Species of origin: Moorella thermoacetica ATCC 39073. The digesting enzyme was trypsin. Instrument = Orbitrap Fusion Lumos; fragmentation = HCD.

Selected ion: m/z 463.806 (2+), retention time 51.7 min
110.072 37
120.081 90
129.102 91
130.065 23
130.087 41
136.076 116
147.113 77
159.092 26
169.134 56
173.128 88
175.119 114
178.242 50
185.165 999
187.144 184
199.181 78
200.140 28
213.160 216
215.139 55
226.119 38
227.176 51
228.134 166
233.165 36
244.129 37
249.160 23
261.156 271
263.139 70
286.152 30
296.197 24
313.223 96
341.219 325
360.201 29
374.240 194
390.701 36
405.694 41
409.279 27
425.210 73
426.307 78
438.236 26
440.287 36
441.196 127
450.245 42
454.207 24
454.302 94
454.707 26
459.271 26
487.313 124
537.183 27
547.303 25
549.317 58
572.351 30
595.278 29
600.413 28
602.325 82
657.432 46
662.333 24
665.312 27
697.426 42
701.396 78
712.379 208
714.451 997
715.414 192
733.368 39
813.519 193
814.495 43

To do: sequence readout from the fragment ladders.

Precursor neutral mass is 925.597 Da (m/z 463.806, charge state 2+).

y ladder from the C-terminus, baseline water + proton = 19.018:
y1 147.113: +128.095 = K
y2 261.156: +114.043 = N
y3 374.240: +113.084 = L/I
y5 600.413: +226.173 = possibly L/I + L/I
y6 657.432: +57.019 = G
y7 714.451: +57.019 = G
y8 813.519: +99.068 = V
Step from the final y ion to the whole peptide (MH+): 113.09 = L/I

b ions in order from the N-terminus, measured from a proton (1.007):
b2 213.160: +212.153 = a gap that could be L/I + V
b ion 440.287: +227.127 = a gap that could be A + R, or L/I + N, or Q + V

The complement of y 600.413 lies 113.09 from b 440.287: L/I
The complement of y 374.240 lies 113.08 from b 440.287: L/I

The match is the peptide LVGGLLINK. Its calculated mass is 925.596 Da. The ladders do not distinguish L from I.

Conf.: confident
Assigned peaks: 129.102 [y(1)-H2O]; 130.087 [y(1)-NH3]; 147.113 [y(1)]; 185.165 [a(2)]; 200.140 [int IN-CO]; 213.160 [b(2)]; 228.134 [int IN]; 244.129 [y(2)-NH3]; 261.156 [y(2)]; 341.219 [int LIN]; 374.240 [y(3)]; 440.287 [b(5)]; 454.302 [int LLIN]; 600.413 [y(5)]; 657.432 [y(6)]; 697.426 [y(7)-NH3]; 714.451 [y(7)]; 813.519 [y(8)]
Another precursor seems to contribute: LLELVAGGR [z=2] - 175.119 [y(1)]; 227.176 [b(2)]; 360.201 [y(4)]; 459.271 [y(5)]; 572.351 [y(6)]; 701.396 [y(7)]